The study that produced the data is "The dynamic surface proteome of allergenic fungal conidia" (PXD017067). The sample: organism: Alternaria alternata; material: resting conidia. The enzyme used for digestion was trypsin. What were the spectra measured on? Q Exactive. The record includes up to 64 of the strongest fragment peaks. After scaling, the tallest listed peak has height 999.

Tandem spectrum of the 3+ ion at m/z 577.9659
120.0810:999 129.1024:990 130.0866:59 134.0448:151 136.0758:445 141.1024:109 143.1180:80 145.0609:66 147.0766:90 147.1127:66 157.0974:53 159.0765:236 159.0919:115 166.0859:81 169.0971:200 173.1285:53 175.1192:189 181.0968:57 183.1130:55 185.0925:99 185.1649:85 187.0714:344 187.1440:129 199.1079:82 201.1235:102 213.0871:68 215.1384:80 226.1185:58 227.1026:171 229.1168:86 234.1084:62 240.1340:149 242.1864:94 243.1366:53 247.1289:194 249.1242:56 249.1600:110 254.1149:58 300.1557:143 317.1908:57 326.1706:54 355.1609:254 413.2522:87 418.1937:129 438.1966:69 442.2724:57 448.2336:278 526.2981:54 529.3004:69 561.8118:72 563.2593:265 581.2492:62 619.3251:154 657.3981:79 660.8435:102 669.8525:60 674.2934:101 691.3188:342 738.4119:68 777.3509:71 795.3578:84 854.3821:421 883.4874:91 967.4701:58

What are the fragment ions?
- y1 +D, 134.0448
- y2 +L, 247.1289
- b2 +KL, 242.1864
- b4 +EA, 442.2724
- b5 +S, 529.3004
- b6 +K, 657.3981
- b8 +PE, 883.4874
- b10²⁺ +PA, 526.2981
- b11²⁺ +A, 561.8118
- b12²⁺ +D, 619.3251
- b13²⁺ +T, 669.8525
- y2-H2O, 229.1168
- b13-H2O²⁺, 660.8435
- PAA internal, 240.1340
- PAAD internal, 355.1609
- Imm-F, 120.0810

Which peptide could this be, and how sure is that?
KLEASKPEPAADTFLD
Reliability: 0.99

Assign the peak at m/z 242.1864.
m/z 242.1864 is labelled b2, which refers to the first 2 residues (KL), charge 1+.

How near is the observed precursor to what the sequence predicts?
theoretical_mz=577.9648; error=+1.8 ppm.

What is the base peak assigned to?
m/z 120.0810 corresponds to Imm-F, i.e. the immonium ion of phenylalanine.

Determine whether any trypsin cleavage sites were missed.
The peptide has 1, after K1.